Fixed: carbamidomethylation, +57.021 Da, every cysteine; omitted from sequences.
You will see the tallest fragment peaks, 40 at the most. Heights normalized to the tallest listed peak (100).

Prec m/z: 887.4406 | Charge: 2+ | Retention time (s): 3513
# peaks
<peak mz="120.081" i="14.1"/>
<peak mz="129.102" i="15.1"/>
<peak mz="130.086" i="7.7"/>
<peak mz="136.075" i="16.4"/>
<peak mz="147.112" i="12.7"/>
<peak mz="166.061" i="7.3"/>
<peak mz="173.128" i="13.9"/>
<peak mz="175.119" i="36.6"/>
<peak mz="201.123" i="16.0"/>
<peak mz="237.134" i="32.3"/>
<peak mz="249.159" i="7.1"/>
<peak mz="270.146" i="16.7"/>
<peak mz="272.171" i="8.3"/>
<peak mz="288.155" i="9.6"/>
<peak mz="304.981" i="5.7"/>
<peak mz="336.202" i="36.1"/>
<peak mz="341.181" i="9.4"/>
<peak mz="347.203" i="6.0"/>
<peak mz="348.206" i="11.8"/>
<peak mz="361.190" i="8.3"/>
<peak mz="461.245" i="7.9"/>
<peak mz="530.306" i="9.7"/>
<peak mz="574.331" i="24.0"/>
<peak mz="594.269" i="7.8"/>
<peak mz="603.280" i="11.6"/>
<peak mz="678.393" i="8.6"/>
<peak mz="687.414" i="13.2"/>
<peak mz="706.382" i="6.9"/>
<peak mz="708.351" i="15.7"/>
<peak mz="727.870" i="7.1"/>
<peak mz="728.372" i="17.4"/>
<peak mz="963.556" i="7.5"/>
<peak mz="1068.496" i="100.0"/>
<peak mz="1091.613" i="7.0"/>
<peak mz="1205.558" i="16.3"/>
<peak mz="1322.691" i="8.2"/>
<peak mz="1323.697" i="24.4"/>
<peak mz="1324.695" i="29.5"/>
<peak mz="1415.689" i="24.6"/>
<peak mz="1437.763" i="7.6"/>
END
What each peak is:
175.119: y1
1068.496: y8
1205.558: y9
603.280: y9(2+)
1415.689: y11
708.351: y11(2+)
201.123: b2
288.155: b3
706.382: b7
270.146: b3-H2O
341.181: b4-H2O
173.128: a2
678.393: a7
120.081: imm(F)
136.075: imm(Y)
Shortlist:
- SLSAPLHPEFEEVYR [90%]
Modified residues: none
Elemental formula: C81H120N20O25
Matched intensity: 49%
From protein: Coiled-coil domain-containing protein 92 (Ccdc92, Q8VDN4)
Protein positions: 192-206
Order not shown by the fragments: S1-L2, P5-L6, P8-Y14

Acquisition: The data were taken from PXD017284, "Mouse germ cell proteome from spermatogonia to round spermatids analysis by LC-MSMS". organism=Mus musculus. The sample: material: male germ cells; time: round spermatids; fraction: fraction 1. enzyme=trypsin. Fragmentation was carried out by HCD, with Q Exactive HF as the instrument.